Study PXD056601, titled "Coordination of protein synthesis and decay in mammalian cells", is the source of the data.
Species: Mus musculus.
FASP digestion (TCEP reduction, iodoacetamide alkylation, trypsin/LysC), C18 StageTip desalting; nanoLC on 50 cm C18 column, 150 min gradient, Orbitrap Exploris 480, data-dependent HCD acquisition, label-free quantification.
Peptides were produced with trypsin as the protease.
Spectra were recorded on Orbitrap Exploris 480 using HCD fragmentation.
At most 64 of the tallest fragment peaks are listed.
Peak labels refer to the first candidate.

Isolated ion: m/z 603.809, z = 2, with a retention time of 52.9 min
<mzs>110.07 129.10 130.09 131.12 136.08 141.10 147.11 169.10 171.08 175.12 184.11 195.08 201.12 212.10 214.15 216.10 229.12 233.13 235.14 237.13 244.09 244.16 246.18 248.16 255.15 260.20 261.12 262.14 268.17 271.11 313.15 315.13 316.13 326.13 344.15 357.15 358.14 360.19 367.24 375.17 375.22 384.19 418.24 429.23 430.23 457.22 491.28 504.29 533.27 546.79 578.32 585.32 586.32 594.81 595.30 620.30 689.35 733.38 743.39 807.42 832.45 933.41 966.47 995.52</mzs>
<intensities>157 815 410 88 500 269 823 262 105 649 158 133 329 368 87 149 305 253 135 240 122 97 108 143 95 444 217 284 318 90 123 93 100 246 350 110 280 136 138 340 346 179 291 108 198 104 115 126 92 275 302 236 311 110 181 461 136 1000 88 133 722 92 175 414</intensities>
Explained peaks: 175.12 is y1 +R; 418.24 is y3 +KD; 533.27 is y4 +D; 620.30 is y5 +S; 733.38 is y6 +L; 832.45 is y7 +V; 995.52 is y8 +Y; 546.79 is y9^2 +P; 212.10 is b2 +NP; 375.17 is b3 +Y; 195.08 is b2-17; 357.15 is b3-18; 358.14 is b3-17; 184.11 is a2; 594.81 is parent-18^2; 595.30 is parent-17^2; 360.19 is int PYV; 136.08 is immonium Y
Proposed sequence: NPYVLSDKDR (99%)
Modifications: none
Monoisotopic mass: 1205.6041 Da
Bond coverage: 8 of 9
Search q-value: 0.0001
Taxon: Mus musculus
Precursor neutral mass: 1205.603 Da
Stretches of unproven order: K8-D9